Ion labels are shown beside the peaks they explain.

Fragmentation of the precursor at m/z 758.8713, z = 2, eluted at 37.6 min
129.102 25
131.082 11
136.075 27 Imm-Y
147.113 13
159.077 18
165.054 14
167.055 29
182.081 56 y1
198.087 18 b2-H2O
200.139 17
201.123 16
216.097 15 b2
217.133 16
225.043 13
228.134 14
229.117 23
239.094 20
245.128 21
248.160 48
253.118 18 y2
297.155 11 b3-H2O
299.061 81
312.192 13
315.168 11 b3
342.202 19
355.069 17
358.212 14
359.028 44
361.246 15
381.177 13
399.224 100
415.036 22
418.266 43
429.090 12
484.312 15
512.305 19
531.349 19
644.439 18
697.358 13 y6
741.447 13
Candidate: QSVTM[Oxidation]EKPFLSAY [moderate, 75%]; other [very low, 25%]

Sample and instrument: Enzymatic digestion was performed using trypsin. Fragmentation by HCD; spectra measured on Q Exactive.